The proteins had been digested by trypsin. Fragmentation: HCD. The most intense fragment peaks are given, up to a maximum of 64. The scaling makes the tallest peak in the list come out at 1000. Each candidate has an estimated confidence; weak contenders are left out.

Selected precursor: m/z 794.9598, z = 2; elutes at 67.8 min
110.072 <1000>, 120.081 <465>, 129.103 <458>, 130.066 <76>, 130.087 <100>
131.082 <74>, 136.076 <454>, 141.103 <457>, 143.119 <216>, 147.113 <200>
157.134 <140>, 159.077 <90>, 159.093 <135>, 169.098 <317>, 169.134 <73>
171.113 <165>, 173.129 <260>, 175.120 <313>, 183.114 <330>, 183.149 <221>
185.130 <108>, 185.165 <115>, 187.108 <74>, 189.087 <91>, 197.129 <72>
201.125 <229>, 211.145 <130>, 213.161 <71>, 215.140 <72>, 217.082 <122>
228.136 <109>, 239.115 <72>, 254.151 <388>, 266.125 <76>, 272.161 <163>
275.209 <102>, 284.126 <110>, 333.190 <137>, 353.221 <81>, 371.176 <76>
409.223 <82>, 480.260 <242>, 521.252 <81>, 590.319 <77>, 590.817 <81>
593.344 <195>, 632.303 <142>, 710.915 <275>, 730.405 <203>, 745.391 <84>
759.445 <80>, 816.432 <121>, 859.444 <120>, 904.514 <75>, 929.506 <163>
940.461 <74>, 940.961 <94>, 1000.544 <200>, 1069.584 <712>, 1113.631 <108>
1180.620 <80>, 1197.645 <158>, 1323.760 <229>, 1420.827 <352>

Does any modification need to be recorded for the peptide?
No, none to report.

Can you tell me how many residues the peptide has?
16 residues.

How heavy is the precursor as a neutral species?
Applying (m/z − 1.00728) × 2 yields 1587.905 Da.

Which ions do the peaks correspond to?
175.120 is y1 +R, 333.190 is y3 +TG, 632.303 is y6 +PSD, 745.391 is y7 +L, 816.432 is y8 +A, 929.506 is y9 +L, 1000.544 is y10 +A, 1113.631 is y11 +L, 1323.760 is y13 +PI, 1420.827 is y14 +P, 710.915 is y14(2+), 759.445 is y15(2+) +P, 169.098 is b2 +AP, 141.103 is a2

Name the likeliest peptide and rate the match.
1) APPPILALALPSDTGR - 0.99